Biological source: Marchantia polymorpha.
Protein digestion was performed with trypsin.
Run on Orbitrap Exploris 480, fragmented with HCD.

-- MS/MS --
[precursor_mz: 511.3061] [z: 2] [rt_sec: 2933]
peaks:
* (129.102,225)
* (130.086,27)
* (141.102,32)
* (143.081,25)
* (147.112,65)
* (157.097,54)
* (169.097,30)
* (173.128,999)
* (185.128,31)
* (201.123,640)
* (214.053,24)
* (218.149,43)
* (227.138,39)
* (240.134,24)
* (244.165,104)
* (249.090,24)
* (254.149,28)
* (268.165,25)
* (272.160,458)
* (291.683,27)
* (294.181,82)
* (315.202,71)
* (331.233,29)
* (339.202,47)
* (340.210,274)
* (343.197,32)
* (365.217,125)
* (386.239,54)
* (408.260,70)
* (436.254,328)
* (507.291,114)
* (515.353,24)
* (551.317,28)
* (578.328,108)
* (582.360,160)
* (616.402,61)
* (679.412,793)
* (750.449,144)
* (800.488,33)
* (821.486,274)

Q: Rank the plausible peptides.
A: {"SLAAPPVAAPK": "99%"}

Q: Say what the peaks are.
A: y1-H2O 129.102 | y1-NH3 130.086 | int(AP-CO) 141.102 | int(AA) 143.081 | y1 147.112 | int(AP) 169.097 | a2 173.128 | int(LA) 185.128 | b2 201.123 | y2-NH3 227.138 | int(AAP) 240.134 | y2 244.165 | b3-H2O 254.149 | int(PVA) 268.165 | b3 272.160 | y6^2 291.683 | int(PPV) 294.181 | y3 315.202 | int(PVAA) 339.202 | y7^2 340.210 | b4 343.197 | int(APPV) 365.217 | y4 386.239 | int(PPVAA) 436.254 | y6 582.360 | y7 679.412 | y8 750.449 | y9 821.486

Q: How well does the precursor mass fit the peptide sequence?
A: A theoretical m/z of 511.3057 puts the error at +0.8 ppm.

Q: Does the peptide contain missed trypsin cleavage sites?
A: The peptide contains none.

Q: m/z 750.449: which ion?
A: m/z 750.449 is y8: the last 8 residues (APPVAAPK), charge 1+.